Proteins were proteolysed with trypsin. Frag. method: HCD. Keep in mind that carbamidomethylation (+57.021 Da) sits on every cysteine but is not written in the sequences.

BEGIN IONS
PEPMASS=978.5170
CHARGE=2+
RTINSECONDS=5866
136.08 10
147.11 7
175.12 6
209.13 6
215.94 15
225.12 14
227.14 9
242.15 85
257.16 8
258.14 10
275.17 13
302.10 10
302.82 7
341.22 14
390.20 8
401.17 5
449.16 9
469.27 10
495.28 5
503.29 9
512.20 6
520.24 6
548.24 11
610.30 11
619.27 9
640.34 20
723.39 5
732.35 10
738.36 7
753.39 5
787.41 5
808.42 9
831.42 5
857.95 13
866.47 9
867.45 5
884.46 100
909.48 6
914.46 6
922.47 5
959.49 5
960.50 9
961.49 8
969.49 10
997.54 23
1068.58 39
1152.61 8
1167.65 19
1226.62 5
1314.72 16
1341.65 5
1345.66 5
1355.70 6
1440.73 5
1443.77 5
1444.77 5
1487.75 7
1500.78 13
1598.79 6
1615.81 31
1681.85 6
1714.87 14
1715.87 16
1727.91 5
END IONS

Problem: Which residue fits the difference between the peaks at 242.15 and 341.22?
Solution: It works out to 99.07, which fits valine (V) (residue mass 99.07).

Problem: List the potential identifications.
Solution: LQVN[+0.9840]GEFVALPFHLDQK (0.99)

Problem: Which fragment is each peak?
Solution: 884.46 [y7] | 242.15 [b2] | 1068.58 [y9] | 1615.81 [y14] | 997.54 [y8] | 640.34 [y5] | 1167.65 [y10] | 1715.87 [y15 M+1] | 1314.72 [y11] | 1714.87 [y15] | 341.22 [b3] | 225.12 [b2-NH3] | 1500.78 [y13] | 275.17 [y2] | 857.95 [y15++] | 610.30 [PFHLD internal] | 258.14 [y2-NH3] | 302.10 [N[+0.9840]GE internal] | 503.29 [y4] | 449.16 [N[+0.9840]GEF internal] | 808.42 [y14++] | 390.20 [y3] | 257.16 [y2-H2O] | 147.11 [y1] | 1681.85 [b15] | 1598.79 [y14-NH3] | 1444.77 [y12 M+1] | 1443.77 [y12] | 787.41 [y6] | 959.49 [b9]

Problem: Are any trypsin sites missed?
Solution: No.

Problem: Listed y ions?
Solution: y1, y2, y3, y4, y5, y6, y7, y8, y9, y10, y11, y12, y13, y14 and y15.

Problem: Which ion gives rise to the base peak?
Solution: The identity of the m/z 884.46 peak is y7: the last 7 residues (PFHLDQK), charge 1+.